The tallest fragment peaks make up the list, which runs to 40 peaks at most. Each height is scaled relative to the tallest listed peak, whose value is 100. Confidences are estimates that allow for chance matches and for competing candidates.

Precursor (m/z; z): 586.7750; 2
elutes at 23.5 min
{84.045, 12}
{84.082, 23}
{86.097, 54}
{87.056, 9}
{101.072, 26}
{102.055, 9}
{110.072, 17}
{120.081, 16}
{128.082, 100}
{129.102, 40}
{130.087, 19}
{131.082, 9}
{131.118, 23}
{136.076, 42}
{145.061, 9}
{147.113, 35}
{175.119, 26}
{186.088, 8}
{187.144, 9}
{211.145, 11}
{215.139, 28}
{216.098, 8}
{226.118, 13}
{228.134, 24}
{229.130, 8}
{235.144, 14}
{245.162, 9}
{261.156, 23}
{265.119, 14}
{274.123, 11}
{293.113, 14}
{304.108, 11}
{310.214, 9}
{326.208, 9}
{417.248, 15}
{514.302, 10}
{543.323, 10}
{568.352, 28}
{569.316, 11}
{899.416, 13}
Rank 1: LC(cam)NTDLDGHK 60%
Peak assignments: Imm-L/I 86.097 | y1-H2O 129.102 | y1 147.113 | Imm-K-NH3 84.082 | y1-NH3 130.087 | Imm-H 110.072 | y8 899.416 | b2 274.123 | Imm-N 87.056

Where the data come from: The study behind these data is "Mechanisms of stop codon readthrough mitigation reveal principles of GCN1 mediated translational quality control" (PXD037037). Organisms in this study: Caenorhabditis elegans and Homo sapiens. The protein sample was treated with trypsin for digestion. Fragment spectra were generated by HCD and measured on Q Exactive HF.